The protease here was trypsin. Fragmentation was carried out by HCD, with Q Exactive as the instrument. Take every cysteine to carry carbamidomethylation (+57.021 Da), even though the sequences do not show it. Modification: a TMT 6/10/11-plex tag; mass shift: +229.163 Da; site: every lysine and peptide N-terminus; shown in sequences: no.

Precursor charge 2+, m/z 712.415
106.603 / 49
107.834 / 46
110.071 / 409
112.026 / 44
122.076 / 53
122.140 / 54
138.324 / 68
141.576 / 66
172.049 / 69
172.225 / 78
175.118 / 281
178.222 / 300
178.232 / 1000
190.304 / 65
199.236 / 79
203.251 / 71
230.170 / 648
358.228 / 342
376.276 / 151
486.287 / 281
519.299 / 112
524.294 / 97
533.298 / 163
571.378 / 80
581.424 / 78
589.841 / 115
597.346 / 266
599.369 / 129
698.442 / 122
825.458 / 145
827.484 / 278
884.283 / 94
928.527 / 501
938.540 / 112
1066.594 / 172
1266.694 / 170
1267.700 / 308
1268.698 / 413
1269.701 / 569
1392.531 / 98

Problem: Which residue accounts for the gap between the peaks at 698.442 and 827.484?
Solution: It works out to 129.042, which fits glutamate (E) (residue mass 129.043).

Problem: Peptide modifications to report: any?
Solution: No.

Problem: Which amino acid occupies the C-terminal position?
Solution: Arginine, i.e. R.

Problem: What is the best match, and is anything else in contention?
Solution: QQLVETHLAR [firm]

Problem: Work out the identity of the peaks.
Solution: intact tag at 230.170 | b6 at 928.527 | Imm-H at 110.071 | b1 at 358.228 | b2 at 486.287 | y1 at 175.118 | b5 at 827.484 | y5 at 597.346 | y9 at 1066.594 | b7++ at 533.298 | y7 at 825.458 | b3 at 599.369 | b4 at 698.442 | b8++ at 589.841 | y8 at 938.540 | b7-H2O++ at 524.294 | a3 at 571.378

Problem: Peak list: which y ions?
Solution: y1, y5, y7, y8 and y9.

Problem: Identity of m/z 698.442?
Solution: m/z 698.442 is assigned as b4, that is, the first 4 residues (QQLV), charge 1+.